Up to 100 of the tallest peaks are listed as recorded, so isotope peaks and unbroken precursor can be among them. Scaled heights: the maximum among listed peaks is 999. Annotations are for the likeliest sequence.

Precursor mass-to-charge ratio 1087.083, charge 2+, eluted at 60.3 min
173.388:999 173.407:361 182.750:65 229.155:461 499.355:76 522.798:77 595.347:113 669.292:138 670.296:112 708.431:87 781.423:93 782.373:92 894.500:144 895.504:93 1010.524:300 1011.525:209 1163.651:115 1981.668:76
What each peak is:
| m/z | ion |
|---|---|
| 229.155 | y2 +PL |
| 1010.524 | y9 |
| 595.347 | b6 |
| 708.431 | b7 +L |
| 894.500 | b8 +W |
| 1163.651 | b11 +PAT |
| 669.292 | internal PPPDFD |
| 670.296 | internal PPPDFD+i |
| 895.504 | b8+i |
| 1011.525 | y9+i |
Rank 1: LPEVGVLWPATPPPDFDLPL 90%
Modified residues: none
Backbone bonds with an ion: 5 of 19
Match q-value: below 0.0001
Protein's organism: Ferrimicrobium acidiphilum
Observed mass: 2172.151 Da
Peptide ends: one end was not made by the enzyme
Residues whose order the peaks leave open: L1-V6, P9-T11, P12-L18, P19-L20

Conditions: Derived from Ferrimicrobium acidiphilum DSM 19497. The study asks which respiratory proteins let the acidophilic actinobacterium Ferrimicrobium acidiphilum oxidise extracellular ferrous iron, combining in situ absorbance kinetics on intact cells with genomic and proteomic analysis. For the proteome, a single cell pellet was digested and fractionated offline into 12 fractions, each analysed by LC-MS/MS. Protease: trypsin. Mass spectrometer: Orbitrap Fusion. Fragmentation method: HCD.